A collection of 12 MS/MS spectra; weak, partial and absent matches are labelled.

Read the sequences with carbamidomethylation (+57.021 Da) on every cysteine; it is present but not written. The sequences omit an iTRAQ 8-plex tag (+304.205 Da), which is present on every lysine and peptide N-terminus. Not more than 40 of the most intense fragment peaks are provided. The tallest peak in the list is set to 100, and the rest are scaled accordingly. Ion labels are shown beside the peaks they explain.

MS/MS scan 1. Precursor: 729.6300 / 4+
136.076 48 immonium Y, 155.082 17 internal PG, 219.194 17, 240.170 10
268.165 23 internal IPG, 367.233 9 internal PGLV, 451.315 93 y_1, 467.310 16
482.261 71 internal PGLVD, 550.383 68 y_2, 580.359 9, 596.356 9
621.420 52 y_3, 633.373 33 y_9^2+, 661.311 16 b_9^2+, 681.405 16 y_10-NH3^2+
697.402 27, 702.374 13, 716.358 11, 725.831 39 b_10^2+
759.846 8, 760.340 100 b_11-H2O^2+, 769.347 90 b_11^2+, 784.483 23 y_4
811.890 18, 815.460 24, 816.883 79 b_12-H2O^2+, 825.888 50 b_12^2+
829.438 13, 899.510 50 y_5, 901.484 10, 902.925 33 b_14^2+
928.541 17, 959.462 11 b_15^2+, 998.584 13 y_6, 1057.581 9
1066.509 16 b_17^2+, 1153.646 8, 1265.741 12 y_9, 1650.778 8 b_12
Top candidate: GFM[Oxidation]HLDN[Deamidated]GQESIPGLVDYAVK
Estimated probability: 85%
Alternative assignments: GFM[Oxidation]HLDNGQ[Deamidated]ESIPGLVDYAVK [15%]
The site of the modification is ambiguous.
Mods: oxidation on M3 and deamidation on N7 | Monoisotopic mass: 2914.4996 Da | Intensity explained: 82% | Protein: Transketolase-like pyrimidine-binding domain-containing protein (PTTT1_LOCUS10508, A0A8J9SH34) | Order not shown by the fragments: G1-Q9, P13-G14

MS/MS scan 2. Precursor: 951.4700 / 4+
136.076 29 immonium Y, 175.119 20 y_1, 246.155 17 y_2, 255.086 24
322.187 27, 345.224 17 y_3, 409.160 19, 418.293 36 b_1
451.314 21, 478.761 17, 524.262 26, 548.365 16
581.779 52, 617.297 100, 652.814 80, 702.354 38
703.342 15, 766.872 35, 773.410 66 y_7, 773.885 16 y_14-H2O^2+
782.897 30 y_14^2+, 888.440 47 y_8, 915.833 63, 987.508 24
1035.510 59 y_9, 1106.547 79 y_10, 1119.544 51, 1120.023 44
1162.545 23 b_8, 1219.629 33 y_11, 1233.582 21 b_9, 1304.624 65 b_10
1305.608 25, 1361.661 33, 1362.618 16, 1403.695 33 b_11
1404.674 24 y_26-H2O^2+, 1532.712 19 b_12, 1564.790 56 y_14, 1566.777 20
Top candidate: IDVDDNADAAVEYEISNVPTFIAFDGEEIVAR via the M+1 peak
Estimated probability: 75%
Alternative assignments: IDVDDNADAAVEYEISN[Deamidated]VPTFIAFDGEEIVAR [15%]
A deamidated peptide is hard to tell from a heavier isotope of the unmodified one.
Protein: Thioredoxin domain-containing protein (PTTT1_LOCUS1721, A0A8J9SUH8)

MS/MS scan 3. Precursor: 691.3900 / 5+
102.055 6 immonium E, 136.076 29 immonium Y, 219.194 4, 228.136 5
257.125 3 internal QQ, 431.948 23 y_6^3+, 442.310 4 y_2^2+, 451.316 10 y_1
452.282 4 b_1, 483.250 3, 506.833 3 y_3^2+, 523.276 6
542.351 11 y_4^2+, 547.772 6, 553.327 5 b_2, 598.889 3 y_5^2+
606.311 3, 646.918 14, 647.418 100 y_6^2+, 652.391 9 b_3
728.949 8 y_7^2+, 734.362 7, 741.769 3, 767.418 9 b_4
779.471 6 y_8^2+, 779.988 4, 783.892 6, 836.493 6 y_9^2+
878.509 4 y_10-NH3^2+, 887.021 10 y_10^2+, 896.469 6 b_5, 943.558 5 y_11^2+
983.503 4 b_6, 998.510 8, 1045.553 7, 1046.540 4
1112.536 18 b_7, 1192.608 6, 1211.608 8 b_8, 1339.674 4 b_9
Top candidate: FTVDESEVQQVLTNTYPIAEKK via the M+1 peak
Estimated probability: 99%
Mods: only the fixed ones | Monoisotopic mass: 3450.9014 Da | Intensity explained: 77% | Protein: SPX domain-containing protein (PHATRDRAFT_50019, B7GCM8) | Order not shown by the fragments: Q10-V11

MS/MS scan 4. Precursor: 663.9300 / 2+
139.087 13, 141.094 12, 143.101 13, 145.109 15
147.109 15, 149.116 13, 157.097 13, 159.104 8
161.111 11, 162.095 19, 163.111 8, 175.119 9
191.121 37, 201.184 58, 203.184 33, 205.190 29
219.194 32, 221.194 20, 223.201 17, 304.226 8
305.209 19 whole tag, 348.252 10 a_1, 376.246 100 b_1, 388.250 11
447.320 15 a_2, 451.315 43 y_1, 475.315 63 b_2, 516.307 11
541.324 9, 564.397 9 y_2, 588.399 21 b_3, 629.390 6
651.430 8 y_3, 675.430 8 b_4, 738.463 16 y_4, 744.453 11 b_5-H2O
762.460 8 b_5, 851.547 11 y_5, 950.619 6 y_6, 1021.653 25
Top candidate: AVISSIK via the M+1 peak
Estimated probability: 99%
Mods: only the fixed ones | Monoisotopic mass: 1324.8540 Da | Intensity explained: 44% | Protein: 4-hydroxy-tetrahydrodipicolinate reductase (PTTT1_LOCUS26405, A0A8J9SAJ4) | Order not shown by the fragments: none

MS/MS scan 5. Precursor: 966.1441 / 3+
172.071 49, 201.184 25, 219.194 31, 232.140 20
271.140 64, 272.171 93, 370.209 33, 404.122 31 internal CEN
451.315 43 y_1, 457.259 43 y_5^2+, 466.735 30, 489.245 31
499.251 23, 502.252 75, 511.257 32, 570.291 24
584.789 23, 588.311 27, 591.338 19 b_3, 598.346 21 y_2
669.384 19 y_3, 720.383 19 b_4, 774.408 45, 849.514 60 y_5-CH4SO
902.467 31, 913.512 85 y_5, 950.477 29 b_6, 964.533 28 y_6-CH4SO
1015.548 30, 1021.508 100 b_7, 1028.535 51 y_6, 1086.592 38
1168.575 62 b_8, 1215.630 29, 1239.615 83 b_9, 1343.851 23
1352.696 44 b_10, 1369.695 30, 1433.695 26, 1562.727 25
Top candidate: NTAEETAFAICENIN[Deamidated]PFAM[Oxidation]K
Estimated probability: 98%
Mods: deamidation on N15 and oxidation on M19 | Monoisotopic mass: 2895.4244 Da | Intensity explained: 46% | Protein: ABC transporter domain-containing protein (PHATRDRAFT_27838, B7G0T6) | Order not shown by the fragments: N1-A3, E5-T6, C11-I14, P16-F17

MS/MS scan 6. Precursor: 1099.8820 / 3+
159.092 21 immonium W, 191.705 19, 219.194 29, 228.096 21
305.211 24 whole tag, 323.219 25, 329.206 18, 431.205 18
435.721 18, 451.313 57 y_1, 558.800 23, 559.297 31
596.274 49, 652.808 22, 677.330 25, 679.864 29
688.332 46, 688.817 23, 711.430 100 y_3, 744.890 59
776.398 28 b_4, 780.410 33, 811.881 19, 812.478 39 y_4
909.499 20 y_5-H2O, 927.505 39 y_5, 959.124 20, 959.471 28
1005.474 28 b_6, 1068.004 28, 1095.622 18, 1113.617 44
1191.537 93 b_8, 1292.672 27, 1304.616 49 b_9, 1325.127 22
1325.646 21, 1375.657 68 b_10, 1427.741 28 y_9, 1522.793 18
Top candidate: QDEVNDGELAFTM[Oxidation]VWQSVDTPYK via the M+1 peak
Estimated probability: 98%
Mods: oxidation on M13 | Monoisotopic mass: 3295.6168 Da | Intensity explained: 45% | Protein: Uncharacterized protein (PTTT1_LOCUS42675, A0A8J9X6Z0) | Order not shown by the fragments: Q1-V4, N5-D6, G7-E8, F11-V14, W15-V18, P21-Y22

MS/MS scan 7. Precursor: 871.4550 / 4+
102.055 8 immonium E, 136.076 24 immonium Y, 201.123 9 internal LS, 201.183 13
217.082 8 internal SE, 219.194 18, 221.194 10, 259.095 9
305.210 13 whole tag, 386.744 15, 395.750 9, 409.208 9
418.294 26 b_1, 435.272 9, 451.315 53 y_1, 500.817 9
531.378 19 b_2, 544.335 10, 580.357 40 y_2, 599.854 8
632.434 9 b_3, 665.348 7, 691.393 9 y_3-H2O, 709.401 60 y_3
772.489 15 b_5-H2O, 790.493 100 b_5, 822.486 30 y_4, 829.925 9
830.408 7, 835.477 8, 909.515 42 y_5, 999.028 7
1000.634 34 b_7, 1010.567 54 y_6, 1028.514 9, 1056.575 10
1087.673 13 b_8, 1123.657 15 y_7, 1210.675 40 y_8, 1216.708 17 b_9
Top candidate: LLTGTPLSESEQDFYDAVSITSLEEK via the M+2 peak
Estimated probability: 80%
Alternative assignments: LLTGTPLSESEQ[Deamidated]DFYDAVSITSLEEK via the M+1 peak [15%]
A deamidated peptide is hard to tell from a heavier isotope of the unmodified one.
Protein: Uncharacterized protein (PHATRDRAFT_45609, B7FY95)

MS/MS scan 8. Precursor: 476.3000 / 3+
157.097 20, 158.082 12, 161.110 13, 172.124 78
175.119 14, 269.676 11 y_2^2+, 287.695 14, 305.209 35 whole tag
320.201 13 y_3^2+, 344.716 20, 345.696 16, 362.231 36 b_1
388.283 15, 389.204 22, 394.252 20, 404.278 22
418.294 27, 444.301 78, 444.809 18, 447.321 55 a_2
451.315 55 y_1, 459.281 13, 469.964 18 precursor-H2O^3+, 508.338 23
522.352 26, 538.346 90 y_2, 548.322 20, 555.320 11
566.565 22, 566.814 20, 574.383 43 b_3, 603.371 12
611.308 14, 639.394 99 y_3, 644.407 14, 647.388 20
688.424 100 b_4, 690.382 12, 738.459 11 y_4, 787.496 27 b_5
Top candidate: GLVNVTSK via the M+1 peak
Estimated probability: 99%
Mods: only the fixed ones | Monoisotopic mass: 1424.8812 Da | Intensity explained: 50% | Order not shown by the fragments: L2-V3

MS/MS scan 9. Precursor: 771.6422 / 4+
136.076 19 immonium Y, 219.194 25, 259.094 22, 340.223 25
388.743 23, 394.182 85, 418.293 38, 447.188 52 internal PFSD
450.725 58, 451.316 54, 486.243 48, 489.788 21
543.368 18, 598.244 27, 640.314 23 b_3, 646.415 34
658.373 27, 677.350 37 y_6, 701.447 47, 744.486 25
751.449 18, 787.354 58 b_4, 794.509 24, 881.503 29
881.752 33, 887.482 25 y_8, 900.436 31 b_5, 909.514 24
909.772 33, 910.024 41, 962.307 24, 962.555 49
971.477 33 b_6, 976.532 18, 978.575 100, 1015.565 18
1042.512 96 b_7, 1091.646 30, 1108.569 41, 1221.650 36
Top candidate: DGYM[Oxidation]LAAPGGEGAEITTIQPLPFSDLV via the M+1 peak
Estimated probability: 75%
Alternative assignments: DGYM[Oxidation]LAAPGGEGAEITTIQ[Deamidated]PLPFSDLV [15%]
A deamidated peptide is hard to tell from a heavier isotope of the unmodified one.
Protein: 60S ribosomal protein L21 (PTTT1_LOCUS7549, A0A8J9S110)

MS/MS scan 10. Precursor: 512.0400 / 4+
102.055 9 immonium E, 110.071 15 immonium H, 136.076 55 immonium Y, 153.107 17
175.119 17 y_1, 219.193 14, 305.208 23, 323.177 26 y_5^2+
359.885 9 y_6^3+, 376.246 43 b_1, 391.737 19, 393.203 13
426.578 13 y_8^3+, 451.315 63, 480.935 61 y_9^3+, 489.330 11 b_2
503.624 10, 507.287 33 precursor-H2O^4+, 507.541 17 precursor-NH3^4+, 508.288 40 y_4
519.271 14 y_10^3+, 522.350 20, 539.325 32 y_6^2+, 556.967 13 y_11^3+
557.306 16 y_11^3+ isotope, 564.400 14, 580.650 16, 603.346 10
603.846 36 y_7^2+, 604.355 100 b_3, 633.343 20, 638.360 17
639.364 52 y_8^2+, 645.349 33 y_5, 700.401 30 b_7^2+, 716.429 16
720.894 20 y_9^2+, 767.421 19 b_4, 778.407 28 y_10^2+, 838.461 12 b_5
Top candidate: ALDYAEKHGYIR via the M+1 peak
Estimated probability: 99%
Mods: only the fixed ones | Monoisotopic mass: 2043.1363 Da | Intensity explained: 74% | Protein: 60S ribosomal protein L8 (PTTT1_LOCUS7106, A0A8J9X1P9) | Order not shown by the fragments: G9-I11

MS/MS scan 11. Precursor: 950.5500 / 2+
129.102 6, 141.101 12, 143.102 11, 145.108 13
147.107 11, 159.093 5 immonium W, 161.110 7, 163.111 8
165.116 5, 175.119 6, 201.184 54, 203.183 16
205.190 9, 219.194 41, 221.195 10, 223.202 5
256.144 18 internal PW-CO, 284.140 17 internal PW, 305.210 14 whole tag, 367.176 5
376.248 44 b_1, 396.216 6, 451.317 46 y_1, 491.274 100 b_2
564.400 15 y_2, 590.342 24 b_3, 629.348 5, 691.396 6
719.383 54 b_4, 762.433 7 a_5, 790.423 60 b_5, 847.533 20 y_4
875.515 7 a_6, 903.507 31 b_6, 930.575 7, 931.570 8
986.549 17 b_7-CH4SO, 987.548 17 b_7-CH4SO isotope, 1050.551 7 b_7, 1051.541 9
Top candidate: ADVEALM[Oxidation]PWLK via the M+3 peak
Estimated probability: 99%
Mods: oxidation on M7 | Monoisotopic mass: 1896.0640 Da | Intensity explained: 66% | Protein: phosphoserine transaminase (PTTT1_LOCUS269, A0A8J9WZU8) | Order not shown by the fragments: P8-W9

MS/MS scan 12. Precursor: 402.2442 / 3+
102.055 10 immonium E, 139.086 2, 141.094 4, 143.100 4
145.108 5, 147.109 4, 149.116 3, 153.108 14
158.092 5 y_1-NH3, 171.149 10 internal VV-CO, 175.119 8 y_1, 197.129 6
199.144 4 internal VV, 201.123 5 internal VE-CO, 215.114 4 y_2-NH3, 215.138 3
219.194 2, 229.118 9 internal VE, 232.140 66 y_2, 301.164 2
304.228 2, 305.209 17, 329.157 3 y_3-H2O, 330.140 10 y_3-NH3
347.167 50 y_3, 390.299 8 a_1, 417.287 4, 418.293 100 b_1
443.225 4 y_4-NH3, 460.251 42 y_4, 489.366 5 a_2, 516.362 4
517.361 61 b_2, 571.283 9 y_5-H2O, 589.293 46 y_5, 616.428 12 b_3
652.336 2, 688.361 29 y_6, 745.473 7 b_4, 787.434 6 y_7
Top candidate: IVVELN[Deamidated]GR
Estimated probability: 99%
Mods: deamidation on N6 | Monoisotopic mass: 1203.7130 Da | Intensity explained: 87% | Protein: 40S ribosomal protein S15a (PHATRDRAFT_23691, B7GCP9) | Order not shown by the fragments: none

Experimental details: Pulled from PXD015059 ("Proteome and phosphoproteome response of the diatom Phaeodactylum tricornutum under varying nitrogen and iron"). Sample source (organism): Phaeodactylum tricornutum. Digest: trypsin. The data come from LTQ Orbitrap Velos.